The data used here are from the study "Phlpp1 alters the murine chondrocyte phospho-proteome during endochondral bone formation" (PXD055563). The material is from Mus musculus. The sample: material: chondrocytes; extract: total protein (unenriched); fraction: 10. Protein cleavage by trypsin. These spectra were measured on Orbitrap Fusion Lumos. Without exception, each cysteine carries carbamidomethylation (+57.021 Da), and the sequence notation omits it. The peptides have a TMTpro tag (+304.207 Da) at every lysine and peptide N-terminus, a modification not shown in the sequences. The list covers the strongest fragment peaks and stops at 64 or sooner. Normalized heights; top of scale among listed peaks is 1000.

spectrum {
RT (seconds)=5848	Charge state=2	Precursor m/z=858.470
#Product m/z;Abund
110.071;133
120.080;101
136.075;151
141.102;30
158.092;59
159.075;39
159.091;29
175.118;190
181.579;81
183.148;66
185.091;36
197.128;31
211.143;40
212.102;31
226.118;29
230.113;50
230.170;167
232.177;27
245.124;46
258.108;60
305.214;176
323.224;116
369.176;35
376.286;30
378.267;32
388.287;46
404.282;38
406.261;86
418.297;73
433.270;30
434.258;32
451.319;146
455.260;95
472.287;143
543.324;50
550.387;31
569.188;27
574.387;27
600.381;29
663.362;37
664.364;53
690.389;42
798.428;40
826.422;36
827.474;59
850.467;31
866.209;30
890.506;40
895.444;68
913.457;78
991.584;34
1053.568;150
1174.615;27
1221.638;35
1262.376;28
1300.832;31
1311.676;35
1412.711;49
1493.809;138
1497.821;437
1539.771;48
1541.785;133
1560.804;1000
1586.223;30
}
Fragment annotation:
175.118 → y1
305.214 → whole tag
136.075 → imm. Y
1053.568 → y9
472.287 → y4
120.080 → imm. F
455.260 → y4-NH3
406.261 → b1
913.457 → b5
895.444 → b5-H2O
158.092 → y1-NH3
543.324 → y5
245.124 → y2-NH3
690.389 → y6
890.506 → y8
798.428 → a4
663.362 → b3
826.422 → b4
378.267 → a1
Matches:
- TQEYSIFAPLSR (99%)
Mods: only the fixed ones; Calculated mass: 1714.9215 Da; Explained intensity: 30%; Cleavages seen: 8 of 11; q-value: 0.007; Residues the ladder does not order: Q2-E3, P9-S11